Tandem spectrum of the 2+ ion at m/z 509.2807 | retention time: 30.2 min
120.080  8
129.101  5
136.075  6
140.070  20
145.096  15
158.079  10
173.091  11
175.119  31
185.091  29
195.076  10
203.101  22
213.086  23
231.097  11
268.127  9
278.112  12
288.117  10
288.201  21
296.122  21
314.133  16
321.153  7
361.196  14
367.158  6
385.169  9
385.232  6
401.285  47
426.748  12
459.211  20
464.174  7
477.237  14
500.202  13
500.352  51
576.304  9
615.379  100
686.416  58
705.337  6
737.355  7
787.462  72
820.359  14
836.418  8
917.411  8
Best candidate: ETTADVLIR - 99%
Elemental formula: C43H76N12O16 | Monoisotopic mass: 1016.5502 Da | Share of listed intensity explained: 64% | Bond coverage: 7 of 8 | Protein: CDK5RAP3 protein homolog (cdkr-3, Q9U2Y2) | Residues: 350-358 | Taxon: Caenorhabditis elegans
Peak assignments: 175.119 -> y1, 288.201 -> y2, 401.285 -> y3, 500.352 -> y4, 615.379 -> y5, 686.416 -> y6, 787.462 -> y7, 231.097 -> b2, 385.232 -> y7-H2O²⁺, 213.086 -> b2-H2O, 314.133 -> b3-H2O, 385.169 -> b4-H2O, 203.101 -> a2, 145.096 -> internal-TA-CO, 173.091 -> internal-TA, 288.117 -> internal-TAD

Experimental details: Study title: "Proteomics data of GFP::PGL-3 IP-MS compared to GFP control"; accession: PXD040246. Species of origin: Caenorhabditis elegans. Sample details: material: embryos; treatment: heat stress (26 °C); extract: GFP-Trap immunoprecipitation. For digestion, trypsin was used. These are HCD spectra acquired on Orbitrap Exploris 480.